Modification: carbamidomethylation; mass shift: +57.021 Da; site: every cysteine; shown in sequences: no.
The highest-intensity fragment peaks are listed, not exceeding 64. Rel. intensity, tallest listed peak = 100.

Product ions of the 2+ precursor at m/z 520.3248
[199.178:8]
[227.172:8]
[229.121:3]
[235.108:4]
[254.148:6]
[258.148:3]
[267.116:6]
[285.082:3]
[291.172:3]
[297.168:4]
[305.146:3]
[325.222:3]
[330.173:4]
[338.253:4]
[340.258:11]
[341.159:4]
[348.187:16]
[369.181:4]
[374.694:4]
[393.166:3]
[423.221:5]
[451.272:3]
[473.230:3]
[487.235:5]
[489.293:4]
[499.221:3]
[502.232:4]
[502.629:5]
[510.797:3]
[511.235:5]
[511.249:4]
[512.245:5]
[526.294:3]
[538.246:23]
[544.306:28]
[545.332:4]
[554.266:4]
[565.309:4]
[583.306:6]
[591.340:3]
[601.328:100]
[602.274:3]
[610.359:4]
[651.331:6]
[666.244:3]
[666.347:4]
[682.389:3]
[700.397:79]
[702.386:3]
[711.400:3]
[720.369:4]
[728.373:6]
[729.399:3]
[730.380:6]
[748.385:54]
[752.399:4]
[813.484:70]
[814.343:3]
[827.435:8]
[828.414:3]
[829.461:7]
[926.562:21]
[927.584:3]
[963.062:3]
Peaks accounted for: 348.19 is y4, 544.31 is y6 +PV, 601.33 is y7 +G, 700.40 is y8 +V, 813.48 is y9 +L, 926.56 is y10 +L, 227.17 is b2 +IL, 340.26 is b3 +L, 330.17 is y4-H2O, 526.29 is y6-H2O, 682.39 is y8-H2O, 199.18 is a2, 254.15 is VGP internal
Candidate sequences:
1) ILLVGPVGSGK (confidence 0.99)
Elemental formula: C48H86N12O13
Theoretical neutral mass: 1038.6437 Da
Intensity explained: 56%
Backbone bonds with an ion: 6 of 10
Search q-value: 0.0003
Protein match: Interferon-induced protein 44-like (IFI44L, Q53G44)
Organism: Homo sapiens
Order not fixed by the main ion series: P6-V7, G8-K11

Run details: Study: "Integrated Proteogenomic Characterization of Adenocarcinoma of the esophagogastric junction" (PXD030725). The biological material was derived from Homo sapiens. Sample conditions: material: esophagogastric junction tissue. Enzyme used for proteolysis: trypsin. The instrument used was autoflex.